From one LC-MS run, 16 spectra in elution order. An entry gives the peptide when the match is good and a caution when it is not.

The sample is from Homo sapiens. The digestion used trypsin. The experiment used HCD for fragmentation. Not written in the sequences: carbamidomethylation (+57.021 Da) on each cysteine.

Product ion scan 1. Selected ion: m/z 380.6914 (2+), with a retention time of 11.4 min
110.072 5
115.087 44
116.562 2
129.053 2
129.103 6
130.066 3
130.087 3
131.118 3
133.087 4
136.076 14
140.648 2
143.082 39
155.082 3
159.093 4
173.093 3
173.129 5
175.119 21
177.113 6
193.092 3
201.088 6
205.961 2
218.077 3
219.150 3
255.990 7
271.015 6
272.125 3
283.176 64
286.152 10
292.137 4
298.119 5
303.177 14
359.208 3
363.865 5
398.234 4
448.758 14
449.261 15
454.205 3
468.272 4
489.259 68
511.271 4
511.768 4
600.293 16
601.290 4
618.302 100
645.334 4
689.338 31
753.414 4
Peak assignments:
115.087  a2
143.082  b2
159.093  Imm-W
173.093  int AE-CO
175.119  y1
201.088  int AE
272.125  b3
286.152  y2-NH3
303.177  y2
489.259  y3
600.293  y4-H2O
618.302  y4
689.338  y5
Match: AAEWQR (confidence 0.98)

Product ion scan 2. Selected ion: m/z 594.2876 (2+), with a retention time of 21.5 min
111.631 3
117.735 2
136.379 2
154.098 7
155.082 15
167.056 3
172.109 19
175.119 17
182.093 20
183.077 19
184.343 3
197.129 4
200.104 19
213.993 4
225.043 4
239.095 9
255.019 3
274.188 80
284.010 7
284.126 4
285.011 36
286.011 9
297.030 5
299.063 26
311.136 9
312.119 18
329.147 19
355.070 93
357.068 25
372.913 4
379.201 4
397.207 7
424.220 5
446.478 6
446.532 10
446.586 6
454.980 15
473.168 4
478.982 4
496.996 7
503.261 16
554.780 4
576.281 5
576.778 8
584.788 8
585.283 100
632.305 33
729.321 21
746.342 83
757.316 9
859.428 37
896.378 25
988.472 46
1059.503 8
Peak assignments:
172.109  a2
175.119  y1
182.093  b2-H2O
183.077  b2-NH3
200.104  b2
274.188  y2
311.136  b3-H2O
312.119  b3-NH3
329.147  b3
424.220  b4-H2O
503.261  y4
585.283  p-H2O++
632.305  y5
729.321  y6-NH3
746.342  y6
859.428  y7
896.378  b8-H2O
988.472  y8
1059.503  y9
Match: QAEINENN[+0.9840]VR (confidence 0.98)

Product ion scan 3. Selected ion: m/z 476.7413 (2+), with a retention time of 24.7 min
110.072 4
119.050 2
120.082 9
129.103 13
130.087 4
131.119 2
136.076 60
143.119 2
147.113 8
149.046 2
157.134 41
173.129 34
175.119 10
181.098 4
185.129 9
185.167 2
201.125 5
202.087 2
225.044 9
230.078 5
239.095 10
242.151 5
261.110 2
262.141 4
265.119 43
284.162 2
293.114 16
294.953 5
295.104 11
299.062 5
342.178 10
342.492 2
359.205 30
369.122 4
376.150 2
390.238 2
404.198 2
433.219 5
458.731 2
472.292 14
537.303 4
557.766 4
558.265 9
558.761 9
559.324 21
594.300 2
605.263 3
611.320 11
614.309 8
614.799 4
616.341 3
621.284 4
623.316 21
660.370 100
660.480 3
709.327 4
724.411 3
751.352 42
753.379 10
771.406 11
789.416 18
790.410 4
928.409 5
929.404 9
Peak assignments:
136.076  Imm-Y
173.129  int SL-CO
175.119  y1
201.125  int SL
265.119  a2
293.114  b2
342.178  y3-NH3
359.205  y3
376.150  b3-H2O
472.292  y4
559.324  y5
660.370  y6
771.406  y7-H2O
789.416  y7
Match: YQ[+0.9840]TSLPSR (confidence 0.99)

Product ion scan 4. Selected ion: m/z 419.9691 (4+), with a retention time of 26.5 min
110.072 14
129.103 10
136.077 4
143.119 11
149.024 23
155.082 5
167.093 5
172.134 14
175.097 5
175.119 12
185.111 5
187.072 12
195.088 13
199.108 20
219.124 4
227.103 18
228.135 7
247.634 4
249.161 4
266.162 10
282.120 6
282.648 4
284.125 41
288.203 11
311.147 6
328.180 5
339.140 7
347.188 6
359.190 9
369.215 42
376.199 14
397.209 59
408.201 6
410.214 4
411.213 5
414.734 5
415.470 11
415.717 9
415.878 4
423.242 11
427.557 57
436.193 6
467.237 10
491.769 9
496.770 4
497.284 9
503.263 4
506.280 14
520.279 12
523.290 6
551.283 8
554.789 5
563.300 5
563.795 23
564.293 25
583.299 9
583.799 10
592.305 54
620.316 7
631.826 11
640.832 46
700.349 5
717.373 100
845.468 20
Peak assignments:
110.072  Imm-H
155.082  int PG
167.093  int GH-CO
175.119  y1
187.072  int EG
195.088  int GH
199.108  a2
227.103  b2
266.162  int HK
282.120  int SGH
284.125  b3
288.203  y2
328.180  y8+++
339.140  int GSGH
347.188  y9+++
359.190  y6++
369.215  a4
376.199  y10+++
397.209  b4
410.214  int SGHK
415.470  p-H2O++++
415.717  p-NH3++++
423.242  y7++
427.557  y12+++
436.193  int PGSGH
491.769  y8++
506.280  y4
520.279  y9++
523.290  a6
551.283  b6
554.789  y10-H2O++
563.795  y10++
564.293  int PGSGHK
583.299  y11-H2O++
583.799  y11-H2O++ isotope
592.305  y11++
620.316  y5
631.826  y12-H2O++
640.832  y12++
700.349  y6-NH3
717.373  y6
845.468  y7
Match: PEGIPGSGHKPNSMLR (confidence 0.99)

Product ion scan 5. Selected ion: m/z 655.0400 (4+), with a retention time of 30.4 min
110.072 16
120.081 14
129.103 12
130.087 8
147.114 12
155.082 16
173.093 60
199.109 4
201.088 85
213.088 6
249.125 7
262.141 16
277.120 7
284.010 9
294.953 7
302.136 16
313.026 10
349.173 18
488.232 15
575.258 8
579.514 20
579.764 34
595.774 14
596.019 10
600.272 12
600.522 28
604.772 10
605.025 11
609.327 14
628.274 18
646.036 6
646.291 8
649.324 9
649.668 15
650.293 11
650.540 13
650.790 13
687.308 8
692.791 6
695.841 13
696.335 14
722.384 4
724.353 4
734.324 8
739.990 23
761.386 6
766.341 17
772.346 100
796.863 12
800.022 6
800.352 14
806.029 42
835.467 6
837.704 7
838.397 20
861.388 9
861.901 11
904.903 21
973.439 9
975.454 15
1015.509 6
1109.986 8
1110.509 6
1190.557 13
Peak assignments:
110.072  Imm-H
120.081  Imm-F
129.103  y1-H2O
130.087  y1-NH3
147.114  y1
173.093  a2
199.109  int TP
201.088  b2
262.141  y2
302.136  b3
349.173  y3
488.232  y8++
595.774  y10++
605.025  y22++++
609.327  y5
650.540  p-H2O++++
650.790  p-NH3++++
695.841  y12++
724.353  y6
796.863  y14++
838.397  y7
861.388  y15++
904.903  y16++
973.439  y17++
975.454  y8
1109.986  y20++
1190.557  y10
Match: AETPSAN[+0.9840]HSESDSLSQHNDFLSDK (confidence 0.95)

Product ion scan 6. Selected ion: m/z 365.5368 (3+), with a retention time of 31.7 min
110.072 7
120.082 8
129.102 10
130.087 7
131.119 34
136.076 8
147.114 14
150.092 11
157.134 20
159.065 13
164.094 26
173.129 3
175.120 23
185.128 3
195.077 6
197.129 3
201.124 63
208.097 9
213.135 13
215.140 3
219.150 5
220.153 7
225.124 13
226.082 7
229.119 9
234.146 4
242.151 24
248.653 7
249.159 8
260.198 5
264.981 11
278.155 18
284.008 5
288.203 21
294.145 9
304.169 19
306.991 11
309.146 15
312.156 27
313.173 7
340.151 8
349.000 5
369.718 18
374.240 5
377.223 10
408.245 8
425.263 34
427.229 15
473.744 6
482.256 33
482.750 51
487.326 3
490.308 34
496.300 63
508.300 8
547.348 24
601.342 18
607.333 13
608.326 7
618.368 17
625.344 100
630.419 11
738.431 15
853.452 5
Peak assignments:
110.072  Imm-H
175.120  y1
201.124  int N[+0.9840]I-CO
213.135  y3++
225.124  b2-NH3
229.119  int N[+0.9840]I
242.151  b2
248.653  y4++
288.203  y2
304.169  y5-H2O++
313.173  y5++
340.151  b3-NH3
369.718  y6++
425.263  y3
427.229  y7++
482.256  y8-H2O++
482.750  y8-NH3++
496.300  y4
607.333  y5-H2O
625.344  y5
738.431  y6
853.452  y7
Match: LQN[+0.9840]IEAHLR (confidence 0.99)

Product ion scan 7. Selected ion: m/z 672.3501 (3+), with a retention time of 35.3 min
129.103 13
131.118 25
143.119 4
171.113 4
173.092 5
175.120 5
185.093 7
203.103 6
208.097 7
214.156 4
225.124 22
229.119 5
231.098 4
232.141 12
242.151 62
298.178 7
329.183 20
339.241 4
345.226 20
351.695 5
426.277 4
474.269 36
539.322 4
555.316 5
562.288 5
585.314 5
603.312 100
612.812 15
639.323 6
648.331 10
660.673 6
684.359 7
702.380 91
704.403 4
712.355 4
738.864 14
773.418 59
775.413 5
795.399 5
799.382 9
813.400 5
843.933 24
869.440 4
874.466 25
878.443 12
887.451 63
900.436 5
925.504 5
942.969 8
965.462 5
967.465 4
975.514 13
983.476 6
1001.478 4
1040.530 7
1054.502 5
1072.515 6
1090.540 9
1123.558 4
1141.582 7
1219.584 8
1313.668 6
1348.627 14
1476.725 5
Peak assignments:
143.119  int AV-CO
171.113  int AV
173.092  int TA
175.120  y1
185.093  int SP
203.103  int TT
214.156  a2
225.124  b2-NH3
229.119  int VE
232.141  y2
242.151  b2
298.178  int SPI
329.183  b3
339.241  int PIK
345.226  y3
351.695  y6++
474.269  y4
539.322  b5
562.288  b10-H2O++
603.312  y5
612.812  b11-H2O++
648.331  b12-H2O++
702.380  y6
712.355  int PIKEEN[+0.9840]
738.864  y13++
773.418  y7
843.933  y15++
874.466  y8
878.443  y16-H2O++
887.451  y16++
925.504  b8
942.969  y17-NH3++
975.514  y9
1040.530  b9
1090.540  y10
1123.558  b10-H2O
1141.582  b10
1219.584  y11
1313.668  b12
1348.627  y12
1476.725  y13
Match: LQSPIKEEN[+0.9840]TTAVEEIGR (confidence 0.99)

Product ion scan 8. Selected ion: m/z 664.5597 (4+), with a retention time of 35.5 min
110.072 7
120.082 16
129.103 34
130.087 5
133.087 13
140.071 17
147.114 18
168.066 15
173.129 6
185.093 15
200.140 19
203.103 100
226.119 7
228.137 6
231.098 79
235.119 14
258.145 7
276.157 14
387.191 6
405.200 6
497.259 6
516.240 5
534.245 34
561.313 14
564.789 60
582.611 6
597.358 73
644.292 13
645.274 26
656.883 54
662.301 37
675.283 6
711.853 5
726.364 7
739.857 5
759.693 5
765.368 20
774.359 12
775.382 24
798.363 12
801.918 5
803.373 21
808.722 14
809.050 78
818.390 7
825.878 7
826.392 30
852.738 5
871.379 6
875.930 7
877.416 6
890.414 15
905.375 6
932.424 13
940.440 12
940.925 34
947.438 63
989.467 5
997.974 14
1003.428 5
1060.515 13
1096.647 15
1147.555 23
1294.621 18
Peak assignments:
120.082  Imm-F
129.103  y1-H2O
130.087  y1-NH3
147.114  y1
203.103  y3++
231.098  b2
258.145  y2-H2O
276.157  y2
387.191  y3-H2O
405.200  y3
516.240  y4-H2O
534.245  y4
644.292  y5-H2O
645.274  y5-NH3
662.301  y5
711.853  y12++
765.368  y20+++
775.382  y6
798.363  b14++
809.050  y21+++
826.392  y14++
875.930  y15++
890.414  y7
905.375  b8
932.424  b17-NH3++
940.440  y16++
940.925  b17++
947.438  y8
989.467  y17-NH3++
997.974  y17++
1060.515  y9
1147.555  y10
1294.621  y11
Match: TEMGNKN[+0.9840]EVNDKFSIGDLQEEEK (confidence 0.80) / TEMGN[+0.9840]KNEVNDKFSIGDLQEEEK (confidence 0.20)
Positional isomers that this scan does not fully resolve.

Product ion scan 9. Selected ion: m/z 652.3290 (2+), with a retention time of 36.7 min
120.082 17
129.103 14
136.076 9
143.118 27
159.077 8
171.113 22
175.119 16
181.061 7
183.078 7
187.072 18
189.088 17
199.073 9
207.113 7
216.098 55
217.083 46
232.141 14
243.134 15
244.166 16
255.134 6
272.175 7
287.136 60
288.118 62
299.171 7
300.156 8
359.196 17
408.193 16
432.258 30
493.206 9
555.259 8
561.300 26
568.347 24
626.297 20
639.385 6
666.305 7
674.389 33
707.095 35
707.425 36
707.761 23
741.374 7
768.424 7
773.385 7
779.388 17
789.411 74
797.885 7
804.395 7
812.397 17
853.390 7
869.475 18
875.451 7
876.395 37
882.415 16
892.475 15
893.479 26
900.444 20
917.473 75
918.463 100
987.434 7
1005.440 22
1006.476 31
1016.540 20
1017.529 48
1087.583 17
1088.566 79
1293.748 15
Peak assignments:
175.119  y1
199.073  b2-NH3
216.098  b2
232.141  y2
287.136  b3
299.171  int QAV
300.156  int AVQ[+0.9840]
432.258  y4
561.300  y5
674.389  y6
789.411  y7
900.444  y8-H2O
918.463  y8
1017.529  y9
1088.566  y10
Match: SQAVQ[+0.9840]DLESLGR (confidence 0.50) / SQ[+0.9840]AVQDLESLGR (confidence 0.45)
Positional isomers that this scan does not fully resolve.

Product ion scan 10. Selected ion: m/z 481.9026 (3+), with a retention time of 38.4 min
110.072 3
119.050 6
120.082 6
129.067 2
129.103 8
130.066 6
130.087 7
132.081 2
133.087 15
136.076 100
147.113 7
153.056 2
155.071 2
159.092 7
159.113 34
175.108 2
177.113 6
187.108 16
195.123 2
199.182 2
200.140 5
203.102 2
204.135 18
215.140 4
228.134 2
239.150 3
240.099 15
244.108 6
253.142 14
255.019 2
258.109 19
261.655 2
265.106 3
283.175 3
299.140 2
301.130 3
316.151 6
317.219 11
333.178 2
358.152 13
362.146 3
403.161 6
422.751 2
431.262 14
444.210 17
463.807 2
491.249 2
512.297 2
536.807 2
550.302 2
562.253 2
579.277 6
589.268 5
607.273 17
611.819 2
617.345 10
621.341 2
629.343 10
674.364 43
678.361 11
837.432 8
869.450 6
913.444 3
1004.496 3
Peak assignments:
129.103  y1-H2O
130.087  y1-NH3
136.076  Imm-Y
147.113  y1
159.092  Imm-W
159.113  y3++
187.108  b2
200.140  int NI-CO
204.135  y2
228.134  int NI
240.099  int EQ-H2O
244.108  int GW
258.109  int EQ
301.130  int WN
316.151  b3
317.219  y3
358.152  int GWN
431.262  y4
444.210  b4
579.277  a5
589.268  b5-H2O
607.273  b5
617.345  y5
674.364  y6
837.432  y7
Match: SVEQYYGWNIGK (confidence 0.99)

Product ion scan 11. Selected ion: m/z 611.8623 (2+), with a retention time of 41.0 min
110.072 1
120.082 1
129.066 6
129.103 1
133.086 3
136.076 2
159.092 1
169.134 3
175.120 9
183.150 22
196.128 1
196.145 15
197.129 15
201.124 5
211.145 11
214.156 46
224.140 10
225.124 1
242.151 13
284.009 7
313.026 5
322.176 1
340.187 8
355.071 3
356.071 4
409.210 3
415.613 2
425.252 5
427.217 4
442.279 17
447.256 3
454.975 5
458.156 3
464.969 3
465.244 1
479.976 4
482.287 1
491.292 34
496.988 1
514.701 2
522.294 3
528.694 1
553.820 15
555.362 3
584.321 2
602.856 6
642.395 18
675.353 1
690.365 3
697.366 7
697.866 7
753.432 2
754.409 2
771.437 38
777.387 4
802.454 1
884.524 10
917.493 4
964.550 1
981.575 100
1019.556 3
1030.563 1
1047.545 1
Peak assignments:
175.120  y1
183.150  int IP-CO
201.124  int SI
211.145  int IP
214.156  a2
224.140  b2-H2O
225.124  b2-NH3
242.151  b2
322.176  b3-NH3
340.187  int PIE
425.252  y4-NH3
427.217  int PIES
442.279  y4
482.287  y9-H2O++
491.292  y9++
555.362  y5
602.856  p-H2O++
642.395  y6
753.432  y7-H2O
754.409  y7-NH3
771.437  y7
884.524  y8
964.550  y9-NH3
981.575  y9
Match: QIPIESIPGIR (confidence 0.99)

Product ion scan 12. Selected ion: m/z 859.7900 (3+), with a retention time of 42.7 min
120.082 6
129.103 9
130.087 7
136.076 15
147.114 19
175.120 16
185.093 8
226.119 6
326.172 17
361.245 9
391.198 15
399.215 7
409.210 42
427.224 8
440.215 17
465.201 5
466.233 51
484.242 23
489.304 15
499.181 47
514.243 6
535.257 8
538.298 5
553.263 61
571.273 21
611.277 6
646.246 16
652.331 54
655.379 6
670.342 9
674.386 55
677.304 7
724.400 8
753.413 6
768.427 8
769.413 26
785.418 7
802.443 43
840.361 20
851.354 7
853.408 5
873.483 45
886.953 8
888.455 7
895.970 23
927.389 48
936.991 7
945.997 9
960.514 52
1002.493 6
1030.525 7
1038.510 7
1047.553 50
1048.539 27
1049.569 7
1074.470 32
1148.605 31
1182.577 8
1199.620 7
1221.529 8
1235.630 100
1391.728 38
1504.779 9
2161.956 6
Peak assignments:
129.103  y1-H2O
130.087  y1-NH3
147.114  y1
326.172  b3-NH3
361.245  y3
427.224  b4-NH3
484.242  b5-NH3
489.304  y4
571.273  b6-NH3
670.342  b7-NH3
674.386  y6
768.427  b8-H2O
769.413  b8-NH3
785.418  y7-NH3
802.443  y7
873.483  y8
886.953  y18-H2O++
895.970  y18++
936.991  y19-NH3++
960.514  y9
1030.525  y10-NH3
1047.553  y10
1148.605  y11
1235.630  y12
1391.728  y14
1504.779  y15
Match: QLTTGSVVQGTLGVSTSSAQGQQTLK isolated at M+1 (confidence 0.85) / none of these (confidence 0.15)

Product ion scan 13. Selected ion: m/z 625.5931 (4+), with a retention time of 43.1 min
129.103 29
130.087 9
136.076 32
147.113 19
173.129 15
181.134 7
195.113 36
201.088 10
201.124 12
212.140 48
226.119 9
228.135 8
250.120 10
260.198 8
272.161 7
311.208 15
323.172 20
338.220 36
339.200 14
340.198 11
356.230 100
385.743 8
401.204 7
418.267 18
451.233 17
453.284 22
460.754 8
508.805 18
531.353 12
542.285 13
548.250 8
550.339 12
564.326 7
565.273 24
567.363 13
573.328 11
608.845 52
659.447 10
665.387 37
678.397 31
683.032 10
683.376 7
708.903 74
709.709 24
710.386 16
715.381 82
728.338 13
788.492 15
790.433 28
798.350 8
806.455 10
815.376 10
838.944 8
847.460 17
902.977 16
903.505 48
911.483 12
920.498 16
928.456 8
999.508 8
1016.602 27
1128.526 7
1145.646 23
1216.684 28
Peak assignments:
129.103  y1-H2O
130.087  y1-NH3
136.076  Imm-Y
147.113  y1
195.113  int PP
201.088  int AE
201.124  y4-NH3++
226.119  int QP
228.135  int VQ
260.198  y2
272.161  int SLA
323.172  int QPP
338.220  b3-H2O
339.200  b3-NH3
356.230  b3
385.743  y7-H2O++
401.204  int SLAE
418.267  y4
451.233  int QPPQ
453.284  b4
460.754  b8++
508.805  y9++
531.353  y5
542.285  b9++
550.339  b5
564.326  y10-H2O++
565.273  int PPQQN
573.328  y10++
608.845  y11++
659.447  y6
665.387  y12++
678.397  b6
683.032  y18+++
708.903  y13++
715.381  y19+++
728.338  int PPQQNY
788.492  y7
790.433  y14++
806.455  b7
838.944  y15-NH3++
847.460  y15++
902.977  y16-NH3++
911.483  y16++
920.498  b8
1016.602  y9
1145.646  y10
1216.684  y11
Match: KVQPPQQNYSLAELDEKISALK (confidence 0.99)

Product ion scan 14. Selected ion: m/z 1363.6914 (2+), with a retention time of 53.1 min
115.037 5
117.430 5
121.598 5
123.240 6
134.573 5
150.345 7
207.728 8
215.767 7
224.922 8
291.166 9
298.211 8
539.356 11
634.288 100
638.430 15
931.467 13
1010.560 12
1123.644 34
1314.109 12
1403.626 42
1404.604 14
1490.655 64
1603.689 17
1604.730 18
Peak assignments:
291.166  y3
539.356  b5
634.288  y6
638.430  b6
931.467  y9
1010.560  b9
1123.644  b10
1403.626  y13
1490.655  y14
Match: LLQALVEENIISPMEDSPIPDMSGK (confidence 0.90)

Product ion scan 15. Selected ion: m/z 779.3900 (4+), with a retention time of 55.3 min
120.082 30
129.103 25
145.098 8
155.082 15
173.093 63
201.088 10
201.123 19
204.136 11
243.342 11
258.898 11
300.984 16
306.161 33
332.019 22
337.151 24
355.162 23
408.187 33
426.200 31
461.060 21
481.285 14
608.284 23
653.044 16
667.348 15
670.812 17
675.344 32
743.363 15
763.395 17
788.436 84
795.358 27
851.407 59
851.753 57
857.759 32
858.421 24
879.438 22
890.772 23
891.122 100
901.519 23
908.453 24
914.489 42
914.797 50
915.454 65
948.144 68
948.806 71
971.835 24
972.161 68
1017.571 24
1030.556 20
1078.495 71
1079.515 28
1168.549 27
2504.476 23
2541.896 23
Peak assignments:
173.093  a2
201.088  b2
306.161  y2
355.162  b4-H2O
426.200  b5-H2O
608.284  y10++
851.407  y14++
857.759  y21+++
890.772  y22+++
948.144  y24+++
971.835  y25+++
972.161  y25+++ isotope
1078.495  y9
1168.549  b11-H2O
Match: EAATAVEQEKEILLEMIHSIQNSQDMR isolated at M+1 (confidence 0.90)

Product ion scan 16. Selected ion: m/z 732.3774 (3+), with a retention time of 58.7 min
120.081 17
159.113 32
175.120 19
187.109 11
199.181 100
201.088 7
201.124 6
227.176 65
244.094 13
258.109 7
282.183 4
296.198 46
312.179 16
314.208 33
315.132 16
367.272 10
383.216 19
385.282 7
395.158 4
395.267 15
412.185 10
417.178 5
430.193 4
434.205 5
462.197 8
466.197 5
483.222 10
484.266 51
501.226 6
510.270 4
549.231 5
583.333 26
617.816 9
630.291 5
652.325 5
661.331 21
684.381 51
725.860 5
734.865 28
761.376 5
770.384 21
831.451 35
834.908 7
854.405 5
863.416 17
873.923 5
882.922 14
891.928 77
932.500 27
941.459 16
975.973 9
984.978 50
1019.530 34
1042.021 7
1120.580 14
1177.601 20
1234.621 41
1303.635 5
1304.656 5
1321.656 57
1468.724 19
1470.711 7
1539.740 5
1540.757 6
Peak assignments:
120.081  Imm-F
159.113  int SV-CO
175.120  y1
187.109  int SV
199.181  a2
201.088  int EA
201.124  int LS
227.176  b2
244.094  int GGE
258.109  int GEA
296.198  b3-H2O
312.179  y2
314.208  b3
315.132  int GGEA
383.216  y3
395.267  b4-H2O
484.266  y4
510.270  y9++
583.333  y5
617.816  y12++
652.325  y13-H2O++
661.331  y13++
684.381  y6
725.860  y14-H2O++
734.865  y14++
761.376  y15-H2O++
770.384  y15++
831.451  y7
834.908  y16++
854.405  y17-H2O++
863.416  y17++
882.922  y18-H2O++
891.928  y18++
932.500  y8
941.459  y19++
975.973  y20-H2O++
984.978  y20++
1019.530  y9
1120.580  y10
1177.601  y11
1234.621  y12
1303.635  y13-H2O
1321.656  y13
1468.724  y14
Match: LLSVGGEAFSGGTSTFTVTAHR (confidence 0.99)